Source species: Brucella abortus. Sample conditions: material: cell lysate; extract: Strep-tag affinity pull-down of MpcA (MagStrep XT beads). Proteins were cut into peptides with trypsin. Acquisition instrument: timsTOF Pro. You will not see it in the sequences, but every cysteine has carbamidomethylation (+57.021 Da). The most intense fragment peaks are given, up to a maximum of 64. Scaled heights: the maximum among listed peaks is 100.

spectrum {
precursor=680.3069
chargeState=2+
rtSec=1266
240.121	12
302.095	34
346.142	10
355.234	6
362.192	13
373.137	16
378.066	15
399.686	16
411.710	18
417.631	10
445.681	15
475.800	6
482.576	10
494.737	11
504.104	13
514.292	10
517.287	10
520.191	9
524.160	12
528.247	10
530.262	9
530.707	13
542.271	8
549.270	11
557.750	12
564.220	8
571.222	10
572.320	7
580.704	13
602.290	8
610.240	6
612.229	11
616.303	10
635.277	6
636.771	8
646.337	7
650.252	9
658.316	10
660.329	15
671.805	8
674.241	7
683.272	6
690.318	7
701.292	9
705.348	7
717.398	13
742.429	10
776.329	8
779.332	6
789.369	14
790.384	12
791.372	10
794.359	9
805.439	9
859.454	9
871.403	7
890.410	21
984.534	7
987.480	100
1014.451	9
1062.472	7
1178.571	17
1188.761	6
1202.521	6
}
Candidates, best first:
#1 DGEAPTEADIADR (confidence 0.90)
Mods: none; Formula: C54H86N16O25; Theoretical neutral mass: 1358.5950 Da; Intensity explained: 27%; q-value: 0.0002; Source protein: HutG, formiminoglutamase (hutG, Q579E9); Position in protein: 103-115; Organism: Brucella abortus; Measured neutral mass: 1358.599 Da
Peak identities:
mz,ion
987.480,y9
302.095,b3
890.410,y8
373.137,b4
660.329,y6
789.369,y7
671.805,p-NH3++